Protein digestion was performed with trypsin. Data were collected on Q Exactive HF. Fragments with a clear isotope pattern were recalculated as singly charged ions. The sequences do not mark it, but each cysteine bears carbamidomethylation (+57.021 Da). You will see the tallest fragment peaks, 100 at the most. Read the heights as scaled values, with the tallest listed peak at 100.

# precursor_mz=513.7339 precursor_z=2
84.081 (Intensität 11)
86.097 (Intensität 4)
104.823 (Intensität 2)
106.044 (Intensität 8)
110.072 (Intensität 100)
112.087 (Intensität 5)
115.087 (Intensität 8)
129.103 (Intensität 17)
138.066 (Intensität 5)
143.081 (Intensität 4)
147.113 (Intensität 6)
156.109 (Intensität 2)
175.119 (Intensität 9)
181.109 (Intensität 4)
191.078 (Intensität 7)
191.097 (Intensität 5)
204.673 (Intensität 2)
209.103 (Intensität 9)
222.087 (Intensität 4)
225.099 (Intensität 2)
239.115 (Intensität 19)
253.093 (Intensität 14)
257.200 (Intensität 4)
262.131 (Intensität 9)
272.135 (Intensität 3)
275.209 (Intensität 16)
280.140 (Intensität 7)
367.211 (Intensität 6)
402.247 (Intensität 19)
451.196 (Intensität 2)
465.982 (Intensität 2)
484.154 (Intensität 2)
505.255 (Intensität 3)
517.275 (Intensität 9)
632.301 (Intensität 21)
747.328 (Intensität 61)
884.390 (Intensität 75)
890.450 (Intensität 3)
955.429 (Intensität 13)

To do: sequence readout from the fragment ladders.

The neutral mass calculated from the precursor m/z 513.7339 and charge 2+ is 1025.453 Da.

The y ladder begins at 19.018 (water plus a proton) and is read from the C-terminus:
y1 175.119: +156.101 = R
y3 402.247: +227.128 = perhaps A + R, or L/I + N, or Q + V (order unknown)
y4 517.275: +115.028 = D
y5 632.301: +115.026 = D
y6 747.328: +115.027 = D
y7 884.390: +137.062 = H
y8 955.429: +71.039 = A
Last y -> MH+ (whole peptide): 71.03 = A

b series, N-terminal end first, starting from the mass of a proton (1.007):
b2 143.081: +142.074 = a mass that would fit A + A
b3 280.140: +137.059 = H

So far the sequence reads AAHDDD[227.128]R, with masses in place of the unread parts.

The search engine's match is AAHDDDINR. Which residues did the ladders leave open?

The gap of 227.128 is IN, calculated 227.127.
Its calculated mass is 1025.453 Da, and the precursor gives 1025.453.

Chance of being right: 99%
Explained peaks:
110.072 imm(H)
884.390 y7
747.328 y6
632.301 y5
402.247 y3
253.093 HD internal
955.429 y8
262.131 b3-H2O
517.275 y4
175.119 y1
209.103 AH internal
115.087 a2
280.140 b3
112.087 imm(R-NH3)
86.097 imm(L/I)
143.081 b2
181.109 AH-CO internal
272.135 y2-NH3
225.099 HD-CO internal